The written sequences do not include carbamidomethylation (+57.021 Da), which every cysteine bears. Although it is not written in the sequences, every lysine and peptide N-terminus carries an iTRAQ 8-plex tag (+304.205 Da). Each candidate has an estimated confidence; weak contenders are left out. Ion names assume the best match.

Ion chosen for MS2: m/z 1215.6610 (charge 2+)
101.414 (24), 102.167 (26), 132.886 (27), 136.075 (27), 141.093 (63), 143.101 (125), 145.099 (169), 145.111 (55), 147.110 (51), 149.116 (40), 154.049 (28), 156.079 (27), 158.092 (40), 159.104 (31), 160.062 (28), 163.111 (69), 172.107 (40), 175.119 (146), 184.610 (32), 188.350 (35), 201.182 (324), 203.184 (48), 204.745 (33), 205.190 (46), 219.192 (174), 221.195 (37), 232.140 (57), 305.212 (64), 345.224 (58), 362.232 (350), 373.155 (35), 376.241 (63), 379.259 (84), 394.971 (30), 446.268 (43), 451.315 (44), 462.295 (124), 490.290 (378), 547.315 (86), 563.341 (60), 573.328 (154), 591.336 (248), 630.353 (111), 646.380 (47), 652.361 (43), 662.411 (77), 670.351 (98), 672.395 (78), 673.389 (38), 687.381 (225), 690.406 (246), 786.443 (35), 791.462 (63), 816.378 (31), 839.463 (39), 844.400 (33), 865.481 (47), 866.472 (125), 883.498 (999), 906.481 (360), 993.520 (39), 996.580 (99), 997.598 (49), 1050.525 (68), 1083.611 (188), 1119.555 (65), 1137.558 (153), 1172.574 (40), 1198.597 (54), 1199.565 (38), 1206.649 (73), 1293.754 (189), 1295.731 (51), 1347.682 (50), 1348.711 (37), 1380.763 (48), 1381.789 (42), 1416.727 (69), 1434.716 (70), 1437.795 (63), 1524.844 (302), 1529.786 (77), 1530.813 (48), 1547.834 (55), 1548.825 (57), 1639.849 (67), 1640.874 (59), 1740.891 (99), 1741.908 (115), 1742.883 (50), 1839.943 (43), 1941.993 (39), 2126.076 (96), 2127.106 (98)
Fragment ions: 175.12 y1, 232.14 y2, 345.22 y3, 446.27 y4, 630.35 y6, 687.38 y7, 786.44 y8, 883.50 y9, 996.58 y10, 1083.61 y11, 1293.75 y13, 1380.76 y14, 1437.80 y15, 1524.84 y16, 1639.85 y17, 1740.89 y18, 362.23 b1, 490.29 b2, 591.34 b3, 690.41 b4, 791.46 b5, 906.48 b6, 993.52 b7, 1050.53 b8, 1137.56 b9, 1347.68 b11, 1434.72 b12, 1547.83 b13, 158.09 y1-NH3, 670.35 y7-NH3, 865.48 y9-H2O, 866.47 y9-NH3, 573.33 b3-H2O, 672.40 b4-H2O, 673.39 b4-NH3, 1119.56 b9-H2O, 1416.73 b12-H2O, 1529.79 b13-H2O, 1530.81 b13-NH3, 462.30 a2, 563.34 a3, 662.41 a4, 1206.65 precursor-H2O^2, 305.21 tag ion, 1548.83 b13 M+1, 1741.91 y18 M+1
Candidate: GQTVTDSGSPISIPVGPSTLGR (0.99)
Molecular formula: C97[13C]7H176N29[15N]O36; Mass error: +0.2 ppm; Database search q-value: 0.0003; Protein match: Polysialoglycoprotein (C7M84_013889, A0A423SUV4); Position in protein: 583-604; Taxon: Penaeus vannamei; Neutral mass: 2429.307 Da; Stretches of unproven order: P10-I11, P17-S18

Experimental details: Origin (species): Penaeus vannamei. Recorded for this sample: material: hepatopancreas; treatment: white spot syndrome virus infection; time: 12 h post infection. The digest was prepared with trypsin. Instrument: Q Exactive HF.